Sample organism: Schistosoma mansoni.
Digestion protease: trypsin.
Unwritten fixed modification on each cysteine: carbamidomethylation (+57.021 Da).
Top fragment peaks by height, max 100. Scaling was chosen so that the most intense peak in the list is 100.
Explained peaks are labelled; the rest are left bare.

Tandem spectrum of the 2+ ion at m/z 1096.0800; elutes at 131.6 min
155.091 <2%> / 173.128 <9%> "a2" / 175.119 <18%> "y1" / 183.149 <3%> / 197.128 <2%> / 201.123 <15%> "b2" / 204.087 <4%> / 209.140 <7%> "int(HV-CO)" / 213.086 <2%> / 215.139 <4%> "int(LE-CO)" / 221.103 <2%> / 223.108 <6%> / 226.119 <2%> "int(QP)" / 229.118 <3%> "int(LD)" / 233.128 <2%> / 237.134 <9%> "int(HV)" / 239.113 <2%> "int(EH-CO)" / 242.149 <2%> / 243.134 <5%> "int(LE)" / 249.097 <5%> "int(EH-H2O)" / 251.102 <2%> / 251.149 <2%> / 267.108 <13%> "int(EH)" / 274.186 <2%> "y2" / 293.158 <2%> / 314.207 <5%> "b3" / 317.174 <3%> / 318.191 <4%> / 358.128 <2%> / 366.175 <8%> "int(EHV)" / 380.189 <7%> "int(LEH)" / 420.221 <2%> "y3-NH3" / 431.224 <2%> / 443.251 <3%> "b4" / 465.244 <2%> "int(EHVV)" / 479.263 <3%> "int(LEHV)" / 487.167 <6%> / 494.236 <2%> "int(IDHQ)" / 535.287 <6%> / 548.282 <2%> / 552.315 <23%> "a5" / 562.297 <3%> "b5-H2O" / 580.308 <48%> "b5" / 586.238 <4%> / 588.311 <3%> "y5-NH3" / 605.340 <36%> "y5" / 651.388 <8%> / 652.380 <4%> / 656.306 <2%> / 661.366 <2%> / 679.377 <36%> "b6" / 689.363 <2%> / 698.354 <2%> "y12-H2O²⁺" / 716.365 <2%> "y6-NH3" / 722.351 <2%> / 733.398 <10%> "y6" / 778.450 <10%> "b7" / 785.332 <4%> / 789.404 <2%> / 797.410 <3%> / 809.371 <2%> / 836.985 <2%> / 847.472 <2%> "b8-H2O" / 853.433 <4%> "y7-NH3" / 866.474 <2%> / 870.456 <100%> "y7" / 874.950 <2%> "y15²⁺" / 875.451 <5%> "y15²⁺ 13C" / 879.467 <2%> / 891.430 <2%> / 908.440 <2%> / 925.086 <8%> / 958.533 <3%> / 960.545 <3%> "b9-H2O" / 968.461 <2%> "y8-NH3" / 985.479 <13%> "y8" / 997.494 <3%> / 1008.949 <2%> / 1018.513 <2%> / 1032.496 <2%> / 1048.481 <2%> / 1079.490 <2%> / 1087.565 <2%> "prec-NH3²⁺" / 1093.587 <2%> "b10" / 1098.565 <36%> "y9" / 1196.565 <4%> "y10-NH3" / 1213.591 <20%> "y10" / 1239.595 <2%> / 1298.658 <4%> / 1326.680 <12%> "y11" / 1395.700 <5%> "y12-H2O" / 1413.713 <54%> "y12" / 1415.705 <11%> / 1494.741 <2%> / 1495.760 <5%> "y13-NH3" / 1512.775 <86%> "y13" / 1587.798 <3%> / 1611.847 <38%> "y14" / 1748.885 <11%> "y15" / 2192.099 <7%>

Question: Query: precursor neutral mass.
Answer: 2190.145 Da; that is (m/z − 1.00728) times 2.

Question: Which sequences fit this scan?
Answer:
  SLLEHVVSLDIDHQPAYVR: confident

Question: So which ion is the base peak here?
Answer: Assignment for m/z 870.456: y7, i.e. the last 7 residues (HQPAYVR), charge 1+.